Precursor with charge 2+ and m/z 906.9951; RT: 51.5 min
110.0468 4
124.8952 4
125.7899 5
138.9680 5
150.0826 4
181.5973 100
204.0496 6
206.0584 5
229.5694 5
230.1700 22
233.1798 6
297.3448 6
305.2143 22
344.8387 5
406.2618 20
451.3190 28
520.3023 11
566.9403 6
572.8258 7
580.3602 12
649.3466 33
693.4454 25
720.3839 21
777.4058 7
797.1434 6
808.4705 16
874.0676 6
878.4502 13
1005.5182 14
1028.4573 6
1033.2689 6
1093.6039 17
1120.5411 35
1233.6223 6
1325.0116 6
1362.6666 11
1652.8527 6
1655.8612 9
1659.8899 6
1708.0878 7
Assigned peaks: 1120.54: b8, 649.35: b3, 451.32: y1, 693.45: y3, 305.21: whole tag, 720.38: b4, 406.26: b1, 1093.60: y7, 808.47: y4, 1005.52: b7, 580.36: y2, 520.30: b2, 1362.67: b10, 777.41: b5, 1233.62: b9
Assignment: [TMTpro]-TNEAGEVDLEK[TMTpro]
Confidence: 99%
PTMs: a TMTpro tag on the N-terminus and a TMTpro tag on K11
Calculated monoisotopic mass: 1811.9762 Da
Precursor error: -0.3 ppm
Matched intensity: 52%
Cleavages seen: 9 of 10

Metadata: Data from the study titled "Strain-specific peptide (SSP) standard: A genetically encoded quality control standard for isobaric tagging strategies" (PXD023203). Species of origin: Mus musculus. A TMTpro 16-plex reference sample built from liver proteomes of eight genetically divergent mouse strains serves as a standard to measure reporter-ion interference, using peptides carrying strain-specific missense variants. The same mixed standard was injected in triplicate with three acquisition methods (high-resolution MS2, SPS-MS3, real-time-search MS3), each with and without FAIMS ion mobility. Experimental condition: material: liver; mixed channels: liver from 8 mouse strains (129S1/SvImJ, A/J, C57BL/6J, CAST/EiJ, NOD/ShiLtJ, NZO/HlLtJ, PWK/PhJ, WSB/EiJ). The digestion used trypsin. Precursors were fragmented using HCD; instrument: Orbitrap Eclipse.